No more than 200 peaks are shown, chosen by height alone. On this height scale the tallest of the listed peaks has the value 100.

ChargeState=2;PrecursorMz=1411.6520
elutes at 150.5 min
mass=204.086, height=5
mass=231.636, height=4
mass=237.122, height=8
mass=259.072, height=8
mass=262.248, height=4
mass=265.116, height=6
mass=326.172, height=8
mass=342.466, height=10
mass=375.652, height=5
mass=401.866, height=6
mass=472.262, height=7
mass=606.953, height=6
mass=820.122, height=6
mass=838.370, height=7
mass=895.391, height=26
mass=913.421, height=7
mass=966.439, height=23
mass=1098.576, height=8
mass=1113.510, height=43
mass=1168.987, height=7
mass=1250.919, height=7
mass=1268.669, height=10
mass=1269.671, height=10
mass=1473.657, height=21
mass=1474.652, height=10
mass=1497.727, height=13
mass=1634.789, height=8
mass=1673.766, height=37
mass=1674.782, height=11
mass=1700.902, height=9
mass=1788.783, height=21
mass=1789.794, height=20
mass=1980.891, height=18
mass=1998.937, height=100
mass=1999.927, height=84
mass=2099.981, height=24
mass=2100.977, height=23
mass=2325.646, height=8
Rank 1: TYTDELTPIDSLC(pam)SVFAGANWYER, probability 40% or other, probability 60%
Fragment ions: 237.122 (a2), 265.116 (b2), 326.172 (int(PID)), 838.370 (y6), 895.391 (y7), 966.439 (y8), 1113.510 (y9), 1473.657 (y12), 1474.652 (y12+i), 1673.766 (y14), 1674.782 (y14+i), 1788.783 (y15), 1789.794 (y15+i), 1980.891 (y17-H2O), 1998.937 (y17), 1999.927 (y17+i), 2099.981 (y18), 2100.977 (y18+i)

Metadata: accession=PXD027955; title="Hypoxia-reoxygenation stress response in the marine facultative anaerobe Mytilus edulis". Species sampled: Mytilus edulis. Conditions of this sample: material: digestive gland mitochondria; extract: phosphoprotein enrichment; treatment: hypoxia-reoxygenation (10 min anoxia, 15 min reoxygenation). Protein cleavage by trypsin. Instrument of acquisition: Q Exactive.